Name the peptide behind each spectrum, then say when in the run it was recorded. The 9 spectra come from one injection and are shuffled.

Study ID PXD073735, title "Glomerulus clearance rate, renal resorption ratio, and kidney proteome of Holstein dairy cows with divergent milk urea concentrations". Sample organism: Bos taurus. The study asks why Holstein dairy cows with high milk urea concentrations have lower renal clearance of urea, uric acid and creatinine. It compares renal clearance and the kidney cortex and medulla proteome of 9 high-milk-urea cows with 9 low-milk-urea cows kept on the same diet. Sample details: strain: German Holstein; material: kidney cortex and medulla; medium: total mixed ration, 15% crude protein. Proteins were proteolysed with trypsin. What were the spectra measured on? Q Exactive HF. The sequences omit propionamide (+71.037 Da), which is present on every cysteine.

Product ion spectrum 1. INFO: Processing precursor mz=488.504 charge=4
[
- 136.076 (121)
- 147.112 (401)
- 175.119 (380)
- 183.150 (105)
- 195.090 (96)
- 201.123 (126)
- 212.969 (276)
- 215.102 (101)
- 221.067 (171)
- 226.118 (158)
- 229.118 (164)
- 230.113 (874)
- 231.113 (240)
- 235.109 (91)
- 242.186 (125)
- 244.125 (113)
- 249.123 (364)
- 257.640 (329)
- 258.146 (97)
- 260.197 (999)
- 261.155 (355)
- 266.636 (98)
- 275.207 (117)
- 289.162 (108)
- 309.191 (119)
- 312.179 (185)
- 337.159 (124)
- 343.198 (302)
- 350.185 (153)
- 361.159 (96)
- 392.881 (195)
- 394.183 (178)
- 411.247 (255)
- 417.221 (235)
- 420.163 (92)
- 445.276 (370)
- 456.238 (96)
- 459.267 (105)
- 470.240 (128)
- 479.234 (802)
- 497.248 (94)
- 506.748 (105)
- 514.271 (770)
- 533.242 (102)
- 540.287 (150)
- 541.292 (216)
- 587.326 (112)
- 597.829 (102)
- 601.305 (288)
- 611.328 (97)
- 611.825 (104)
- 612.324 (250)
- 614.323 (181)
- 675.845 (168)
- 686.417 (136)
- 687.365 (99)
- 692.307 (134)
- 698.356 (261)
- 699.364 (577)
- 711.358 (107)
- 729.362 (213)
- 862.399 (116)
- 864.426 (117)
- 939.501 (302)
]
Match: AQHGPSPTVHPIQSPQNR
Assignment confidence: 99%
Also possible: n/a
Peak identities:
175.12 → y1+
249.12 → y4-NH3++
257.64 → y4++
289.16 → y2+
337.16 → b3+
394.18 → b4+
417.22 → y3+
497.25 → y4-NH3+
506.75 → b10++
514.27 → y4+
601.31 → y5+
611.83 → b12++
675.85 → b13++
687.37 → y12++
711.36 → y6-H2O+
729.36 → y6+
939.50 → y8+
RT: 21.0 min

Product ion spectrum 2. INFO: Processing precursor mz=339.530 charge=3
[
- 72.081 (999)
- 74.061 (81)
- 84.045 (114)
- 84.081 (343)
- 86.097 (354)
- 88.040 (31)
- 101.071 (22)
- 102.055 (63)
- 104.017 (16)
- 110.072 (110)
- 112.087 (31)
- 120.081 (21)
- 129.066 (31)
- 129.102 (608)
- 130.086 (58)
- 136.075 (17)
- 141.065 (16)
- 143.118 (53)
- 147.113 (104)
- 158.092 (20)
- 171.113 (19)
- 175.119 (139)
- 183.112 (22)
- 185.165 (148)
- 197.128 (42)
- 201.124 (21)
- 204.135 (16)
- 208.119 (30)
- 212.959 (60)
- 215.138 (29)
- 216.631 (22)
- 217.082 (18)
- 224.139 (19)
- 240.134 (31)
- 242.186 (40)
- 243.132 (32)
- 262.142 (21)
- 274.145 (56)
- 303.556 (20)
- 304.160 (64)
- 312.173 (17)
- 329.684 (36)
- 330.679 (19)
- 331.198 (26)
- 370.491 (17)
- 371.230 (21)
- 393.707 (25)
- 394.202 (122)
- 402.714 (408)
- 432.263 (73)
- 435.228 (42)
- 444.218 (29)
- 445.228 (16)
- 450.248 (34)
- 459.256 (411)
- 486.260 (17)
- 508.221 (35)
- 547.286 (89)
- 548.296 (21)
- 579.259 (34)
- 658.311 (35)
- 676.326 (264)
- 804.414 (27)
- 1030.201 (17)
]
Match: VLKEDKER
Assignment confidence: 99%
Also possible: n/a
Peak identities:
72.08 → imm V
84.05 → imm E-H2O
84.08 → imm K-NH3
86.10 → imm L/I
88.04 → imm D
102.06 → imm E
112.09 → imm R-NH3
158.09 → y1-NH3+
175.12 → y1+
185.17 → a2+
208.12 → y3-NH3++
216.63 → y3++
242.19 → int LK
274.15 → y4++
304.16 → y2+
371.23 → int LKE
393.71 → y6-H2O++
394.20 → y6-NH3++
402.71 → y6++
432.26 → y3+
450.25 → y7-H2O++
459.26 → y7++
547.29 → y4+
658.31 → y5-H2O+
676.33 → y5+
804.41 → y6+
RT: 8.0 min

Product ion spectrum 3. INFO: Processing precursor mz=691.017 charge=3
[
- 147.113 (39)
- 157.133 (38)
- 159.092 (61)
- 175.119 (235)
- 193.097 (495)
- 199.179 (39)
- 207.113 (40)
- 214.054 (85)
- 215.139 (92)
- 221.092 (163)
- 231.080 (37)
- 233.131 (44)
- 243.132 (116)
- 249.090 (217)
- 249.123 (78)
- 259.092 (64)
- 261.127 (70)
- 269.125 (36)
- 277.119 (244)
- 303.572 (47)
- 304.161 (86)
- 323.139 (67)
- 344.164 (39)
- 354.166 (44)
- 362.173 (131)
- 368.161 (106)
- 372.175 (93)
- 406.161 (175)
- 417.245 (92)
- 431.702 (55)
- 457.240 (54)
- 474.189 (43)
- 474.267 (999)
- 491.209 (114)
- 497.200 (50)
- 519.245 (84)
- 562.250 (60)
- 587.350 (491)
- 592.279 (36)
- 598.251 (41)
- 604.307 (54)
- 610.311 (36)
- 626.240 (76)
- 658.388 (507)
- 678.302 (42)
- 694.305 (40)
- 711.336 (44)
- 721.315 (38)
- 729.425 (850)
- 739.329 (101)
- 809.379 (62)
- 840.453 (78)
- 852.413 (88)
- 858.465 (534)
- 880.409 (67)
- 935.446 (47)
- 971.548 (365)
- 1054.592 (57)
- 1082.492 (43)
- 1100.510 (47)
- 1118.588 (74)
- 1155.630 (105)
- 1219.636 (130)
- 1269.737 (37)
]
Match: GYFEELITM[+15.9949]LEAALGLER
Assignment confidence: 99%
Also possible: n/a
Peak identities:
175.12 → y1+
193.10 → a2+
215.14 → int IT
221.09 → b2+
231.08 → int TM[+15.9949]-H2O
233.13 → int M[+15.9949]L-CO
243.13 → int EL
249.09 → int TM[+15.9949]
249.12 → int FE-CO
259.09 → int EE
261.13 → int M[+15.9949]L
277.12 → int FE
304.16 → y2+
344.16 → int ITM[+15.9949]-H2O
354.17 → int EEL-H2O
362.17 → int ITM[+15.9949]
368.16 → b3+
372.18 → int EEL
406.16 → int FEE
417.25 → y3+
457.24 → y4-NH3+
474.27 → y4+
497.20 → b4+
519.25 → int FEEL
587.35 → y5+
598.25 → a5+
626.24 → b5+
658.39 → y6+
711.34 → a6+
721.32 → b6-H2O+
729.43 → y7+
739.33 → b6+
840.45 → y8-H2O+
852.41 → b7+
858.47 → y8+
935.45 → b8-H2O+
971.55 → y9+
1054.59 → y10-CH4SO+
1082.49 → b9-H2O+
1118.59 → y10+
1155.63 → y11-CH4SO+
1219.64 → y11+
RT: 91.6 min

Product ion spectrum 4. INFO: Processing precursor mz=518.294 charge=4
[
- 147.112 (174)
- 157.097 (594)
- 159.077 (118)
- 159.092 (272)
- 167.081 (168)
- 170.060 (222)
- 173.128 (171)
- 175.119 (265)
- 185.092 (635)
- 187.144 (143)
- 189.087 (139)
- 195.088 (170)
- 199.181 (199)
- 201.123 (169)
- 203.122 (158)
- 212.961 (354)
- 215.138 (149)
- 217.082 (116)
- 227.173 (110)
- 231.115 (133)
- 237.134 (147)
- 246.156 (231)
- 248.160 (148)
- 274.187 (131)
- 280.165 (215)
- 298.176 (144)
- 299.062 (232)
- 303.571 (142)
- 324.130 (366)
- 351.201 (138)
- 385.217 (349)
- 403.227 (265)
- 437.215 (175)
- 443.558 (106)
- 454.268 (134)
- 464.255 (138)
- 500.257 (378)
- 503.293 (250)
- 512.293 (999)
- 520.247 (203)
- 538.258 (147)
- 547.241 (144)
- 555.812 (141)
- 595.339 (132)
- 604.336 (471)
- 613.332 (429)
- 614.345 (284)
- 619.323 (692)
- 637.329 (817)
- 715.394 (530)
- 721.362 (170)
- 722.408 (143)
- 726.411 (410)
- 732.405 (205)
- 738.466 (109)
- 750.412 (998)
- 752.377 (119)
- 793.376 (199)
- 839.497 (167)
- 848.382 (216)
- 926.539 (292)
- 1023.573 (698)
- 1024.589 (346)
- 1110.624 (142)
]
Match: GHEITVLIPSPSLLIDHTK
Assignment confidence: 99%
Also possible: n/a
Peak identities:
147.11 → y1+
157.10 → int PS-CO
167.08 → int PS-H2O
173.13 → int TV-CO
185.09 → int PS
187.14 → int IT-CO
195.09 → b2+
199.18 → int LI-CO
201.12 → int TV
215.14 → int IT
227.17 → int LI
248.16 → y2+
280.17 → int IPS-H2O
298.18 → int IPS
324.13 → b3+
385.22 → y3+
403.23 → y11+++
437.22 → b4+
503.29 → y9-H2O++
512.29 → y9++
520.25 → b5-H2O+
538.26 → b5+
555.81 → y10++
595.34 → y11-H2O++
604.34 → y11++
613.33 → y5+
619.32 → b6-H2O+
637.33 → b6+
726.41 → y6+
732.41 → b7-H2O+
750.41 → b7+
839.50 → y7+
926.54 → y8+
1023.57 → y9+
1110.62 → y10+
RT: 77.7 min

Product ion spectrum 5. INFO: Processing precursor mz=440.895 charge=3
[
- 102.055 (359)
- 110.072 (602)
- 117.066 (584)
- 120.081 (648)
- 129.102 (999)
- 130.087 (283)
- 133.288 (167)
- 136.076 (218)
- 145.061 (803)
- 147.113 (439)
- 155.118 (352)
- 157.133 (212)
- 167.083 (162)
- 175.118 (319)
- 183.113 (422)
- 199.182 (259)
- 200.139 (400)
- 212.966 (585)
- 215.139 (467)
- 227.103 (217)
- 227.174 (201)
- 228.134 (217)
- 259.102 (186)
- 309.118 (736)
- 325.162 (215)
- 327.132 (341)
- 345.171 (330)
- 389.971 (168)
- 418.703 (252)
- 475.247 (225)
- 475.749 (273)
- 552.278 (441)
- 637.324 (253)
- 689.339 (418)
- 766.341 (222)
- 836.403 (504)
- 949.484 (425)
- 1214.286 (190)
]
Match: SGNILFHSFGNK
Assignment confidence: 99%
Also possible: n/a
Peak identities:
110.07 → imm H
117.07 → a2+
120.08 → imm F
129.10 → y1-H2O+
130.09 → y1-NH3+
145.06 → b2+
147.11 → y1+
199.18 → int IL-CO
200.14 → int NI-CO
227.17 → int IL
228.13 → int NI
259.10 → b3+
345.17 → y6++
418.70 → y7++
475.25 → y8++
552.28 → y5+
689.34 → y6+
836.40 → y7+
949.48 → y8+
RT: 49.4 min

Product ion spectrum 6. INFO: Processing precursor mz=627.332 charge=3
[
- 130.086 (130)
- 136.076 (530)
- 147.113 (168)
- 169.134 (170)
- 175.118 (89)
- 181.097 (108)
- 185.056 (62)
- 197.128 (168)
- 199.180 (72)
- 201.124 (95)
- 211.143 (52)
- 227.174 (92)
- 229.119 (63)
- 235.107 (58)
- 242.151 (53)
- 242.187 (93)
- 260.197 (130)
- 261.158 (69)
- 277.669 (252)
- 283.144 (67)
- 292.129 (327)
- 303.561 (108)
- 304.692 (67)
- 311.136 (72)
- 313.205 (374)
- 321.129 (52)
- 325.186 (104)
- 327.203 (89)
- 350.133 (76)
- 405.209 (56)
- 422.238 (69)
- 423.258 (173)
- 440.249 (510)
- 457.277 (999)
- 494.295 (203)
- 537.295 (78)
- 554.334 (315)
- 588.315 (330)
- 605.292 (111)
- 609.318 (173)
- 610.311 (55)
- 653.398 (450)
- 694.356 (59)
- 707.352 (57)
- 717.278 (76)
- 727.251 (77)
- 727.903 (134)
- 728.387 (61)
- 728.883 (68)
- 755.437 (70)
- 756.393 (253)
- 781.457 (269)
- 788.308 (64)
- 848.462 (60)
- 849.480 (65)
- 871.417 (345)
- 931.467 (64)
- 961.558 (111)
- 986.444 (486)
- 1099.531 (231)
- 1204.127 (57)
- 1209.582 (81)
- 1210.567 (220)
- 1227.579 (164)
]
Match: KLTNPVQLDDFDAYIK
Assignment confidence: 99%
Also possible: n/a
Peak identities:
130.09 → y1-NH3+
136.08 → imm Y
147.11 → y1+
169.13 → int PV-CO
197.13 → int PV
201.12 → int LD-CO
229.12 → int LD
235.11 → int AY
242.15 → int QL
242.19 → b2+
260.20 → y2+
277.67 → b5++
325.19 → int PVQ
327.20 → b6++
350.13 → int DAY
423.26 → y3+
440.25 → b4-NH3+
457.28 → b4+
494.30 → y4+
554.33 → b5+
605.29 → y10-H2O++
609.32 → y5+
653.40 → b6+
756.39 → y6+
781.46 → b7+
871.42 → y7+
986.44 → y8+
1099.53 → y9+
1209.58 → y10-H2O+
1210.57 → y10-NH3+
1227.58 → y10+
RT: 71.1 min

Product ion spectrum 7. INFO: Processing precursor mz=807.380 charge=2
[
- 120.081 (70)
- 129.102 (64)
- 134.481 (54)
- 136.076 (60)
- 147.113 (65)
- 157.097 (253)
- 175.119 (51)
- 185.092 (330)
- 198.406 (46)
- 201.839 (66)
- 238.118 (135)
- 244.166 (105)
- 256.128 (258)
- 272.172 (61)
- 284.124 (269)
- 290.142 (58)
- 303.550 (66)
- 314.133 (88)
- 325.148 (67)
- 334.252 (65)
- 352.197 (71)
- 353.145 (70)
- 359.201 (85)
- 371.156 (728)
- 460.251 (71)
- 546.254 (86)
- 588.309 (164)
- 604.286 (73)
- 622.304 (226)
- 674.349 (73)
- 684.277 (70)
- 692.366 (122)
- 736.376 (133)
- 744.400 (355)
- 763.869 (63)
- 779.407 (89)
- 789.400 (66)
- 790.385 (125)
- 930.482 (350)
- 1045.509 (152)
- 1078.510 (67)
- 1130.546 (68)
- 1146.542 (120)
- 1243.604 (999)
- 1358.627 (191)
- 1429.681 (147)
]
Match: SPADPTDWGVQTSPR
Assignment confidence: 99%
Also possible: n/a
Peak identities:
157.10 → a2+
175.12 → y1+
185.09 → b2+
238.12 → b3-H2O+
256.13 → b3+
272.17 → y2+
284.12 → int PAD
314.13 → int DPT
353.15 → b4-H2O+
359.20 → y3+
371.16 → b4+
460.25 → y4+
588.31 → y5+
622.30 → y11++
684.28 → b7+
744.40 → y7+
763.87 → y14++
930.48 → y8+
1045.51 → y9+
1146.54 → y10+
1243.60 → y11+
1358.63 → y12+
1429.68 → y13+
RT: 50.2 min

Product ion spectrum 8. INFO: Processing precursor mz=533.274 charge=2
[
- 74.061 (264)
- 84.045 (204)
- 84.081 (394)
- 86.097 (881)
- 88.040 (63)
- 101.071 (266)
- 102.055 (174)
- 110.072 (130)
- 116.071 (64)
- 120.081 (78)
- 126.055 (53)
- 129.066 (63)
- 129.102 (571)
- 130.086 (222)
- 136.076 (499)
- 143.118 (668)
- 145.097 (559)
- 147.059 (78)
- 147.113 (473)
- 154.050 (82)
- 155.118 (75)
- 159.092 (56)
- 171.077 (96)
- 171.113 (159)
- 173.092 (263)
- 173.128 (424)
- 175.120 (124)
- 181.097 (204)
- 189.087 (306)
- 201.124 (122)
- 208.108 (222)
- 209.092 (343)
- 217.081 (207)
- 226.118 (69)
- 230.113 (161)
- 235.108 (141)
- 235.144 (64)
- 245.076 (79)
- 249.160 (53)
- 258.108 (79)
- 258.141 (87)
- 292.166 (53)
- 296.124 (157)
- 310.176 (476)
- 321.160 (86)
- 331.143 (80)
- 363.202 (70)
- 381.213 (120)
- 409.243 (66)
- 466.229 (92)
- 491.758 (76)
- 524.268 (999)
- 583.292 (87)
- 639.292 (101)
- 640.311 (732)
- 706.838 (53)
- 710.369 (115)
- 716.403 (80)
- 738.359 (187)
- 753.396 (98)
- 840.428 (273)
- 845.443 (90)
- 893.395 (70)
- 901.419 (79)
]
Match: QPSLGCVYK
Assignment confidence: 99%
Also possible: n/a
Peak identities:
84.05 → imm Q-NH3
84.08 → imm K-NH3
86.10 → imm L/I
101.07 → a1+
129.10 → y1-H2O+
130.09 → y1-NH3+
136.08 → imm Y
143.12 → int LG-CO
147.11 → y1+
171.11 → int LG
173.13 → int SL-CO
201.12 → int SL
208.11 → b2-H2O+
209.09 → b2-NH3+
226.12 → b2+
292.17 → y2-H2O+
296.12 → b3-NH3+
310.18 → y2+
331.14 → int GCV
409.24 → y3+
466.23 → b5-NH3+
524.27 → parent-H2O++
583.29 → y4+
639.29 → b6-H2O+
640.31 → y5+
738.36 → b7-H2O+
753.40 → y6+
840.43 → y7+
901.42 → b8-H2O+
RT: 34.1 min

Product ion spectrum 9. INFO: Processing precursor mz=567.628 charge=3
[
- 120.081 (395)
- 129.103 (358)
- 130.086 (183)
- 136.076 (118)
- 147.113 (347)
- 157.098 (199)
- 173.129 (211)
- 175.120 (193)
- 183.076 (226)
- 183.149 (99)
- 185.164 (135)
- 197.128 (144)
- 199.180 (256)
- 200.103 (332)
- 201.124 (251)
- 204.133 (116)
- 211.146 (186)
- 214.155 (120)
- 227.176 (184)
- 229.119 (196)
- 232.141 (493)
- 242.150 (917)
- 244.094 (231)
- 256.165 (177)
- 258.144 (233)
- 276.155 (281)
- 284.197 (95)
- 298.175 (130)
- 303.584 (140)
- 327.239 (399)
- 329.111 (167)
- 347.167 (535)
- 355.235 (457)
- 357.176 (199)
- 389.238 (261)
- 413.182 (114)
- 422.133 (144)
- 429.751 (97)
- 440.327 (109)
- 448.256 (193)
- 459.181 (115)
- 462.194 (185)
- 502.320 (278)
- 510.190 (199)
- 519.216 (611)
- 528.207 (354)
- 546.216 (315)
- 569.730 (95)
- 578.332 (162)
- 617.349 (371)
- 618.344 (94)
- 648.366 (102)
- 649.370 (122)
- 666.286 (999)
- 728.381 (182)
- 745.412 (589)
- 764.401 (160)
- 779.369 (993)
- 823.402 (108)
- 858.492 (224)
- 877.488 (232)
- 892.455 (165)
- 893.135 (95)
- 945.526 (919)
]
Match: AQDGSSPLSLQDLIEK
Assignment confidence: 99%
Also possible: n/a
Peak identities:
129.10 → y1-H2O+
130.09 → y1-NH3+
147.11 → y1+
183.08 → b2-NH3+
200.10 → b2+
258.14 → y2-H2O+
276.16 → y2+
298.18 → int SPL
357.18 → int LQD
389.24 → y3+
429.75 → y7++
459.18 → b5+
502.32 → y4+
528.21 → b6-H2O+
546.22 → b6+
578.33 → y10++
617.35 → y5+
728.38 → y6-NH3+
745.41 → y6+
858.49 → y7+
945.53 → y8+
RT: 75.0 min